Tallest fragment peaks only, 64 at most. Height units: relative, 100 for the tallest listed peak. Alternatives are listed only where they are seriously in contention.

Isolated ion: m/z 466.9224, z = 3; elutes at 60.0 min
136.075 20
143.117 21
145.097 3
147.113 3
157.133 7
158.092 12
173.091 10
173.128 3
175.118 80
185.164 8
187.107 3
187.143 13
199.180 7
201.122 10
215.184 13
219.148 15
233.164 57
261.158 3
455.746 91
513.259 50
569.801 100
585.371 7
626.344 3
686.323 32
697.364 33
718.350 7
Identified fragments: 175.118 is y1 +R; 697.364 is y5; 455.746 is y7^2 +GR; 513.259 is y8^2 +N[Deamidated]; 569.801 is y9^2 +L; 626.344 is y10^2 +L; 261.158 is b2 +FL; 158.092 is y1-NH3; 233.164 is a2; 136.075 is immonium Y
Proposed sequence: FLLN[Deamidated]GRPYYVR - 99%
Mods: deamidation on N4; Chemical formula: C67H99N17O16; Calculated monoisotopic mass: 1397.7456 Da; Mass error: -0.1 ppm; Backbone bonds with an ion: 6 of 10; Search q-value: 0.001; Stretches of unproven order: G5-R6, P7-V10

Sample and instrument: Sample conditions: organism: Homo sapiens (ancient); material: dental calculus; extract: demineralized, SP3 protein extraction. Protease: trypsin. The peptides were measured on Q Exactive.